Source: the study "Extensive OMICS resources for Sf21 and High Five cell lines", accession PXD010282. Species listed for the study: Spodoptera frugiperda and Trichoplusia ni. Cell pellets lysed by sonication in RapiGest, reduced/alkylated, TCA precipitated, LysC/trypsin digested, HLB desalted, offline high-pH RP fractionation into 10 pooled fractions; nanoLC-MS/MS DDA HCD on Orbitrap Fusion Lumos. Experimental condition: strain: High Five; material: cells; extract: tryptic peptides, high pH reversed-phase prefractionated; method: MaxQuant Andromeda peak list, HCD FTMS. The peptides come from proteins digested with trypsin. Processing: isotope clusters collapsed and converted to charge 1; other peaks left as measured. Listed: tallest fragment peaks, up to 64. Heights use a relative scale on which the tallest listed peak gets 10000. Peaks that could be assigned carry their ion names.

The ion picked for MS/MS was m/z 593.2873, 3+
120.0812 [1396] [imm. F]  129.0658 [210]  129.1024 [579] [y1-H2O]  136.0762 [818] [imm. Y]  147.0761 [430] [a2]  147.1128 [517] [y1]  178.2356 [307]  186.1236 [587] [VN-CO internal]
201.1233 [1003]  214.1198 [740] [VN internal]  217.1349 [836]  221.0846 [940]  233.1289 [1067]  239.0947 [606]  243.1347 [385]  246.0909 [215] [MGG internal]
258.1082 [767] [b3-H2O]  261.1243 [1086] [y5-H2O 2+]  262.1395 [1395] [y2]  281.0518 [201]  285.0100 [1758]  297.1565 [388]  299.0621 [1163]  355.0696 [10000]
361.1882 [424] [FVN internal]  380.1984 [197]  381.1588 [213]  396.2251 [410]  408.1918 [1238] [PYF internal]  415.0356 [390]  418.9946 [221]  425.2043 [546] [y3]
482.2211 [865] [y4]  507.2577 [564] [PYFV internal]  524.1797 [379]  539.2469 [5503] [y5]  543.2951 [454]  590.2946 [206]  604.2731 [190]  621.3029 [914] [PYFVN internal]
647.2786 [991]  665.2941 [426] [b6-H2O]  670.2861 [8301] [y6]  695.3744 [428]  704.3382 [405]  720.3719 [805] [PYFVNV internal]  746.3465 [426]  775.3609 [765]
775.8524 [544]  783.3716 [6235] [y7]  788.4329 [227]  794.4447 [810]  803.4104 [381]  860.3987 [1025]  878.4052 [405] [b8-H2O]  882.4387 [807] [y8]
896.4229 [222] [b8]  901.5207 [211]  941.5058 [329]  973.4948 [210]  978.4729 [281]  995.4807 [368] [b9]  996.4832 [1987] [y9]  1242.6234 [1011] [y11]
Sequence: SSTPYFVNVLMGGYDK
Chance of being right: 0.99
Runners-up: none found
Modifications: none; Molecular formula: C81H120N18O25S; Theoretical neutral mass: 1776.8393 Da; Bonds covered: 10 of 15; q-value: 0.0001; Observed mass: 1776.840 Da; Order not fixed by the main ion series: S1-Y5, F6-V7